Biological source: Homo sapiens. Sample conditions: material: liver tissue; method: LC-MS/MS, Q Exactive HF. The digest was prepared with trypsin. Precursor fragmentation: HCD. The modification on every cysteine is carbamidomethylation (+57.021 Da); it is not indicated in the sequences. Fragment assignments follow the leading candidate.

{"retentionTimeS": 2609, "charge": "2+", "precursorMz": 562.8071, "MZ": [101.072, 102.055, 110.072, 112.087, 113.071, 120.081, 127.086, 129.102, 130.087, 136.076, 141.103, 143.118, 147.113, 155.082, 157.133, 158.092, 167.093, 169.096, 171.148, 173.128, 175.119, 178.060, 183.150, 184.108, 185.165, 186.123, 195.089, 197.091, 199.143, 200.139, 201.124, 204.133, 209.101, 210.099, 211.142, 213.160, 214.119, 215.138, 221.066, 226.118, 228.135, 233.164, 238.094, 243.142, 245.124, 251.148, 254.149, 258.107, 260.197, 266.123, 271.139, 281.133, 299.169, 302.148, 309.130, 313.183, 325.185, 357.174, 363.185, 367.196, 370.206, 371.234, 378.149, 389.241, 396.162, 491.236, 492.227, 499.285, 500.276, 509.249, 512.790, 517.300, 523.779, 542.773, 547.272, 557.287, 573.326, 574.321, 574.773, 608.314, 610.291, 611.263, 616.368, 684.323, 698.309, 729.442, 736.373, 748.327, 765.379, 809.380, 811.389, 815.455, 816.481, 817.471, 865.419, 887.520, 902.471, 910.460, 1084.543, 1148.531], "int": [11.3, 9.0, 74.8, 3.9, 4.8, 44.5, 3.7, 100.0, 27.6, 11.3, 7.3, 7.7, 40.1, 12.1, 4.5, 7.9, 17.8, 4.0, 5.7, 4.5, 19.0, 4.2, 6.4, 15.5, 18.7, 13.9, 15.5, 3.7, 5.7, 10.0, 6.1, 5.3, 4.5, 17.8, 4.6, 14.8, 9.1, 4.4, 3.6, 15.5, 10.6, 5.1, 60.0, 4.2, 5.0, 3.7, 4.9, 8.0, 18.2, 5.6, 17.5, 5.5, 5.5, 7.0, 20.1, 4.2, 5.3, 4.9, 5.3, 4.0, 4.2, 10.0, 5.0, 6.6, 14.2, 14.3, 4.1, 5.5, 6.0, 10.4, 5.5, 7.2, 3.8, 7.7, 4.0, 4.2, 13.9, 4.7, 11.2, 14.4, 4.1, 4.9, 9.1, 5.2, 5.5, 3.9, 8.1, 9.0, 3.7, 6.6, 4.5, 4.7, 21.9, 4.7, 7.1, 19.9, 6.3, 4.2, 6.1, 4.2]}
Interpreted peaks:
147.113: y1+
260.197: y2+
389.241: y3+
517.300: y4+
616.368: y5+
816.481: y7+
887.520: y8+
512.790: y9++
238.094: b2+
309.130: b3+
396.162: b4+
509.249: b5+
608.314: b6+
736.373: b7+
865.419: b8+
129.102: y1-H2O+
130.087: y1-NH3+
499.285: y4-H2O+
500.276: y4-NH3+
378.149: b4-H2O+
491.236: b5-H2O+
210.099: a2+
281.133: a3+
357.174: int. VQE
101.072: Q immonium
102.055: E immonium
110.072: H immonium
First choice: (+43.01)-GHASLVQELK - confident
PTMs: carbamylation on the N-terminus | Chemical formula: C48H81N15O16 | Calculated monoisotopic mass: 1123.5986 Da | Mass error: +1.0 ppm | Share of listed intensity explained: 49% | Protein match: Serine dehydratase-like (SDSL, Q96GA7) | Precursor neutral mass: 1123.600 Da